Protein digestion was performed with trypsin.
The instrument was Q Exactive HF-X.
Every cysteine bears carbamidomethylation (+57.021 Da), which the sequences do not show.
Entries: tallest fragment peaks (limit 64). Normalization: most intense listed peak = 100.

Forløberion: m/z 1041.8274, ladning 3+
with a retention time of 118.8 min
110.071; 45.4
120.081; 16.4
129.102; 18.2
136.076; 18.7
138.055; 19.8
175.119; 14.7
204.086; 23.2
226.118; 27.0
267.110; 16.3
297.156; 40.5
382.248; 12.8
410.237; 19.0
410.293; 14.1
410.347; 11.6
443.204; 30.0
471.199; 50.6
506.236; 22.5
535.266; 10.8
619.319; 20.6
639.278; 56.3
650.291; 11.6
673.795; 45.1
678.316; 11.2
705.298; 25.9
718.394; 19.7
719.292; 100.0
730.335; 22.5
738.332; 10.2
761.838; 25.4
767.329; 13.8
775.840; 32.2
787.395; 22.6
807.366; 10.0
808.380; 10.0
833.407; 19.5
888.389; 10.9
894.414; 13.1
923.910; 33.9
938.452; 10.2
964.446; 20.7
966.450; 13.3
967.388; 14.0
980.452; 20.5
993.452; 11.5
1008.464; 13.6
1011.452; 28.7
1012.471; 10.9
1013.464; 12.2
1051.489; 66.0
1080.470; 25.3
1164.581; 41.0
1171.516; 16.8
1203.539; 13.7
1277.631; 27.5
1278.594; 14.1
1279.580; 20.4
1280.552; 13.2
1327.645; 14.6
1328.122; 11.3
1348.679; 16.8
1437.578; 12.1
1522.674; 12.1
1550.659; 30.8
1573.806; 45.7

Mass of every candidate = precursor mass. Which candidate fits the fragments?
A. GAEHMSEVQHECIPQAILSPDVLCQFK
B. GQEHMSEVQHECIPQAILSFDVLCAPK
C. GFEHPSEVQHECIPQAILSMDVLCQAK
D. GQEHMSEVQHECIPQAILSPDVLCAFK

The answer is C. Ion matches (b and y): 0 for A, 0 for B, 22 for C and 0 for D.

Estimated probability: 0.99
Annotation: y_4 = 506.24 | y_5 +L = 619.32 | y_6 +V = 718.39 | y_7 +D = 833.41 | y_8 +M = 964.45 | y_9 +S = 1051.49 | y_10 +L = 1164.58 | y_11 +I = 1277.63 | y_12 +A = 1348.68 | y_14 +PQ = 1573.81 | y_14^2+ = 787.40 | y_22^2+ = 1278.59 | b_4 = 471.20 | b_9 = 1011.45 | b_11^2+ +HE = 639.28 | b_12 +C = 1437.58 | b_12^2+ = 719.29 | b_13 +I = 1550.66 | b_13^2+ = 775.84 | b_15^2+ +PQ = 888.39 | b_16^2+ +A = 923.91 | b_17^2+ +I = 980.45 | b_21^2+ = 1203.54 | y_1-H2O = 129.10 | b_9-H2O = 993.45 | b_13-NH3^2+ = 767.33 | a_4 = 443.20 | a_13 = 1522.67 | int(PQ) = 226.12 | int(EH) = 267.11 | int(PQA) = 297.16 | int(IPQA) = 410.24 | int(PSEVQH) = 678.32 | imm. H = 110.07 | imm. F = 120.08